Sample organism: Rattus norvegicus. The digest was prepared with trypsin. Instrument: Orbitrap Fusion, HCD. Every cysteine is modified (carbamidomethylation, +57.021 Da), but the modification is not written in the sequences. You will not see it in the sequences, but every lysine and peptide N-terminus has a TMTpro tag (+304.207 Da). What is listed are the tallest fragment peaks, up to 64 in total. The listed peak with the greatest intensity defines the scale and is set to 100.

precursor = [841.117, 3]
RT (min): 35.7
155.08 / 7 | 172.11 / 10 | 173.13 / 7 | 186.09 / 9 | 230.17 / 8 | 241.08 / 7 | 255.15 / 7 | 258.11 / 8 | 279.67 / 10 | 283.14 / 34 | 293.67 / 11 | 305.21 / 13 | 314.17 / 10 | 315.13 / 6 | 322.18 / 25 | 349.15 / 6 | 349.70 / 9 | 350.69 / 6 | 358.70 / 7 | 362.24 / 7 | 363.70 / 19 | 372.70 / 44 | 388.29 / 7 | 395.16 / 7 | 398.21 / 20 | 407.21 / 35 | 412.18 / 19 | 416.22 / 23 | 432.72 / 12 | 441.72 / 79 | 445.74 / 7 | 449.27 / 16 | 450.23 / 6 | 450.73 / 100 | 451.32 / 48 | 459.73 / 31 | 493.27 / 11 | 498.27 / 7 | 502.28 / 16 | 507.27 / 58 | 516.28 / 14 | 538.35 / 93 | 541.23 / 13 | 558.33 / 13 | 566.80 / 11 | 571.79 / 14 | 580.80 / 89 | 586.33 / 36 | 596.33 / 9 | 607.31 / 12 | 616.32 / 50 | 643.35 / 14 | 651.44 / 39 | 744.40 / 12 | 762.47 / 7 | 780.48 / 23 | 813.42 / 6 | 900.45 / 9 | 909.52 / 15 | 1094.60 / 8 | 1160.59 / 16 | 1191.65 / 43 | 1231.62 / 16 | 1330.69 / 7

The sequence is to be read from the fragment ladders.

Taking the precursor at m/z 841.117 with its charge of 3+, we get a neutral mass of 2520.329 Da.

y series from the C-terminal end, starting value H2O + H+ (19.018):
y1 451.32: +432.30 = K(+304.21)
y2 538.35: +87.03 = S
y3 651.44: +113.09 = L/I
y4 780.48: +129.04 = E
y5 909.52: +129.04 = E
y7 1094.60: +185.08 = possibly A + N, or G + Q
y8 1191.65: +97.05 = P
The gap from the last y ion to the whole peptide (MH+) is 1329.69, which corresponds to a gap (residues unknown)

b series, N-terminal residue first, counted from a proton (1.007):
b1 362.24: +361.23 = G with the terminal +304.21
b2 449.27: +87.03 = S
b3 586.33: +137.06 = H
b4 643.35: +57.02 = G
b5 744.40: +101.05 = T
b 1160.59: +416.19 = a gap (residues unknown)
b 1231.62: +71.03 = A
b 1330.69: +99.07 = V

Together the steps give GSHGT(416.19 Da)AVP(185.08 Da)EELSK, with each open stretch written as its mass. L is written for L/I.

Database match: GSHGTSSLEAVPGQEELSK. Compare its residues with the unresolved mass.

SSLE weighs 416.191, for the gap of 416.19.
GQ weighs 185.080, for the gap of 185.08.
Whole peptide: calculated 2520.332 Da, measured 2520.329.

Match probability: 99%
Explained peaks:
451.32,y1
538.35,y2
651.44,y3
780.48,y4
909.52,y5
1094.60,y7
1191.65,y8
596.33,y8 2+
362.24,b1
449.27,b2
586.33,b3
293.67,b3 2+
643.35,b4
322.18,b4 2+
744.40,b5
372.70,b5 2+
416.22,b6 2+
459.73,b7 2+
516.28,b8 2+
1160.59,b9
580.80,b9 2+
1231.62,b10
616.32,b10 2+
1330.69,b11
762.47,y4-H2O
363.70,b5-H2O 2+
813.42,b6-H2O
407.21,b6-H2O 2+
900.45,b7-H2O
450.73,b7-H2O 2+
507.27,b8-H2O 2+
571.79,b9-H2O 2+
607.31,b10-H2O 2+
558.33,a3
155.08,int. PG
186.09,int. GQ
258.11,int. QE
283.14,int. PGQ
314.17,int. LEA
315.13,int. GQE
412.18,int. PGQE
541.23,int. PGQEE
305.21,tag ion